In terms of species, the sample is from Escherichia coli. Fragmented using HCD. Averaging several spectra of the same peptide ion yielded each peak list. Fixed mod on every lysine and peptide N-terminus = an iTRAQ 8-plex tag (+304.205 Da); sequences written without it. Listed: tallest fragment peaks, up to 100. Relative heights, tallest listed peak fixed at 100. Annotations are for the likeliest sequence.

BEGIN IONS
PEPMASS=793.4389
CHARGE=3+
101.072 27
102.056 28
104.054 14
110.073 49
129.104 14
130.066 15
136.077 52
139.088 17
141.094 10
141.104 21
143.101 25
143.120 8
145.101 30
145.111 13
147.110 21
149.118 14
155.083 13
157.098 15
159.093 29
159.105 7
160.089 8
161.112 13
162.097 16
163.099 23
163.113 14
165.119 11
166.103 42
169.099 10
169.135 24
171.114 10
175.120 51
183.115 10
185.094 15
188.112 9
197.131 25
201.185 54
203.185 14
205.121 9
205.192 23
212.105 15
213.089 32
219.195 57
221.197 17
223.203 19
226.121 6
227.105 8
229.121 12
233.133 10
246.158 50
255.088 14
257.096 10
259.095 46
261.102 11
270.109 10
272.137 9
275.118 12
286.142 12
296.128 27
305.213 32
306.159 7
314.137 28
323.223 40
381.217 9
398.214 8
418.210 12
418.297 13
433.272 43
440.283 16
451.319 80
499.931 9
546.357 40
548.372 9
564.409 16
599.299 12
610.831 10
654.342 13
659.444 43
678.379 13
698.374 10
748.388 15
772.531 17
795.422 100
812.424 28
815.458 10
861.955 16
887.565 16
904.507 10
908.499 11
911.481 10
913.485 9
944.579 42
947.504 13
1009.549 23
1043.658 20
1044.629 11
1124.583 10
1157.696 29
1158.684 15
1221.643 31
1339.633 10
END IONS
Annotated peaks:
175.120,y1+ +R
599.299,y4+ +YFN
698.374,y5+ +V
795.422,y6+ +P
398.214,y6++
908.499,y7+ +L
1009.549,y8+ +T
1124.583,y9+ +D
1221.643,y10+ +P
433.272,b1+ +Q
546.357,b2+ +L
659.444,b3+ +L
772.531,b4+ +I
887.565,b5+ +D
944.579,b6+ +G
1043.658,b7+ +V
1157.696,b8+ +N
272.137,y2-NH3+
286.142,int. IDG
296.128,int. PDT-H2O
314.137,int. PDT
101.072,Imm-Q
136.077,Imm-Y
305.213,whole tag
1158.684,b8+ M+1
Possible sequences: {"QLLIDGVNPDTLPVYFNR": "confident, 99%"}
Mods: only the fixed ones
Taxon: Escherichia coli